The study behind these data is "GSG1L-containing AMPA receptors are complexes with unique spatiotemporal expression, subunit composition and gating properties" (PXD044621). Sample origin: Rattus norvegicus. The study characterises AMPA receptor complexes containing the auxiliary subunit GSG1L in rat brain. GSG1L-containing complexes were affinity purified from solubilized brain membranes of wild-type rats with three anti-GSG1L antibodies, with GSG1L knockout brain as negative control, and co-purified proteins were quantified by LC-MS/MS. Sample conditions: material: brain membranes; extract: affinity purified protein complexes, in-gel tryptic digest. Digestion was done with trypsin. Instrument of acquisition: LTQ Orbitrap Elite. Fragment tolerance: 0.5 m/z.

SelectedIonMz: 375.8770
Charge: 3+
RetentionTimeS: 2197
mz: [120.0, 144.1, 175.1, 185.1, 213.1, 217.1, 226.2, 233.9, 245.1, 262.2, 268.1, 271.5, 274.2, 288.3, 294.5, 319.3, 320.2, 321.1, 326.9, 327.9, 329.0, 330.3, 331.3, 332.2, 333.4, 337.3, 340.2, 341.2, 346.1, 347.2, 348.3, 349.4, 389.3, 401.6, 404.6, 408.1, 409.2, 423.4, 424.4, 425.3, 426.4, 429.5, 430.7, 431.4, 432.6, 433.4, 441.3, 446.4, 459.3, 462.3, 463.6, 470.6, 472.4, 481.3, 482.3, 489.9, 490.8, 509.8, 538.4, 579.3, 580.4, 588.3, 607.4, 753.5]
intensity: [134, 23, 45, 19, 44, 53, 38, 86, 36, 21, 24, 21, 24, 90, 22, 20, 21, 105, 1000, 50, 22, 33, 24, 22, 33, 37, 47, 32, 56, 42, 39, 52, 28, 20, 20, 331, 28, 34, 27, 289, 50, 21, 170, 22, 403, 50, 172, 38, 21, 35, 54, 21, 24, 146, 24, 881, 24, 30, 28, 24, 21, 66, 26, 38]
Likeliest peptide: FPQNTIHLR (high)
Modifications: none; Precursor mass error: +0.1 ppm; Matched intensity: 61%; Bonds covered: 7 of 8; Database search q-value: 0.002; From protein: Cadherin 10 (Cdh10, F1LR98); Species: Rattus norvegicus; Neutral mass: 1124.609 Da
Peak annotations:
175.1: y1
288.3: y2
425.3: y3
538.4: y4
753.5: y6
441.3: y7(2+)
489.9: y8(2+)
326.9: y8(3+)
245.1: b2
588.3: b5
432.6: y7-H2O(2+)
321.1: y8-H2O(3+)
120.0: imm. F
426.4: y3 isotope